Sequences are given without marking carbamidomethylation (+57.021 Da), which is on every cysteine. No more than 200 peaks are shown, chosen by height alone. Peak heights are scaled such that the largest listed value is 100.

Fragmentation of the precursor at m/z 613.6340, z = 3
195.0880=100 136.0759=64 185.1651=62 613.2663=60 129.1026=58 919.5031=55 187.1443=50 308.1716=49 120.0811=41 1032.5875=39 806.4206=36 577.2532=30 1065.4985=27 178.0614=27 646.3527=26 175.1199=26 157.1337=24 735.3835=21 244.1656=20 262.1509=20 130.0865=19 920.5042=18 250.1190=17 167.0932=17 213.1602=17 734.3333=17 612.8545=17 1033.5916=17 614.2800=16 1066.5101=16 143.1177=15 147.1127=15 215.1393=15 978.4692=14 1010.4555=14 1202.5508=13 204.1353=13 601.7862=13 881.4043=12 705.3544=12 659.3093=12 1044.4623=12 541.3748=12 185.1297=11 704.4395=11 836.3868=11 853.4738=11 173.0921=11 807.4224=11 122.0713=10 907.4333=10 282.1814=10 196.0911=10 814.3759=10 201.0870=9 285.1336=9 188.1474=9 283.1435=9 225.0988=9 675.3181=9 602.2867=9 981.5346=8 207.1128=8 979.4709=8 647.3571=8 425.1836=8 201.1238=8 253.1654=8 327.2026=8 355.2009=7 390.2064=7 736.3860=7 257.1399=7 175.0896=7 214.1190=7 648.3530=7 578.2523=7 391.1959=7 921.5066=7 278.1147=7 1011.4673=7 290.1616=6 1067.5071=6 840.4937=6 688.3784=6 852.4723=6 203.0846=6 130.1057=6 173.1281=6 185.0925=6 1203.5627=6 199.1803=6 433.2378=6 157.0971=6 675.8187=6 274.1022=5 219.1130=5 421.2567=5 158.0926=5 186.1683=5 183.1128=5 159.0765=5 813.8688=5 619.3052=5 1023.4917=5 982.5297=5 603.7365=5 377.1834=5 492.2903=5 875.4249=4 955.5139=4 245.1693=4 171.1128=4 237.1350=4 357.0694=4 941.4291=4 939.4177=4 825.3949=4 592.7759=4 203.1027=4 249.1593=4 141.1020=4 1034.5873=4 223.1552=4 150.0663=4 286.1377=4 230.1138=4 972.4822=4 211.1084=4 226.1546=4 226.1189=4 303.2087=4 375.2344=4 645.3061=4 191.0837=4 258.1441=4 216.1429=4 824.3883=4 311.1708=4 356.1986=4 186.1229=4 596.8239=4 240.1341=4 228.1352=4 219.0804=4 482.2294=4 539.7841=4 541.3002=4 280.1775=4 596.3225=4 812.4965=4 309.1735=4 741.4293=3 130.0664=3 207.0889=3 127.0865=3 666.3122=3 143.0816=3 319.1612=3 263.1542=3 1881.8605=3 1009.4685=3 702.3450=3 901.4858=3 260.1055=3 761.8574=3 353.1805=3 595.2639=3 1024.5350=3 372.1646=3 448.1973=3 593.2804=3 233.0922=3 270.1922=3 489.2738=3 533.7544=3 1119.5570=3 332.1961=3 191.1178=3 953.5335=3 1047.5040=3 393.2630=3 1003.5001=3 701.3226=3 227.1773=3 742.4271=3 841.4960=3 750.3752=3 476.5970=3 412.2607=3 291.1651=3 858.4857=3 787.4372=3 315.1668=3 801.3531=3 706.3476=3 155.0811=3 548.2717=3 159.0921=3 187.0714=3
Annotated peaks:
imm(F) 120.0811
imm(Y) 136.0759
y1-NH3 158.0926
y1 175.1199
a2 185.1651
a2 iso1 186.1683
b2 213.1602
internal SAA 230.1138
y2 262.1509
y2 iso1 263.1542
internal KGE 315.1668
b3 327.2026
y6 2+ 353.1805
internal FHS 372.1646
internal VNY 377.1834
y3 391.1959
internal NYF 425.1836
internal YFH 448.1973
y5 577.2532
y5 iso1 578.2523
y11-H2O 2+ 592.7759
y11-H2O 2+ iso1 593.2804
y11 2+ 601.7862
y11 2+ iso1 602.2867
y12-H2O 2+ 666.3122
y12 2+ 675.3181
y12 2+ iso1 675.8187
y6 705.3544
y14 2+ 813.8688
y14 2+ iso1 814.3759
b15-NH3 2+ 824.3883
y7 836.3868
y8 907.4333
y9 978.4692
y9 iso1 979.4709
b9 1003.5001
y10-H2O 1047.5040
y10 1065.4985
y10 iso1 1066.5101
y10 iso2 1067.5071
y11 1202.5508
y11 iso1 1203.5627
Leading candidate: LVNYFHSAAMKGEESR
Estimated confidence: 0.99
Modified residues: none | Chemical formula: C80H123N23O25S | Calculated mass: 1837.8781 Da | Cleavages seen: 13 of 15 | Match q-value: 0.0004 | Order not fixed by the main ion series: L1-V2, G12-E13

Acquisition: Recorded for this sample: organism: Clostridium kluyveri-dominated enrichment culture; material: cell pellet; medium: mineral medium. The protein sample was treated with trypsin for digestion. The mass spectrometer used was Q Exactive, with HCD as the fragmentation method.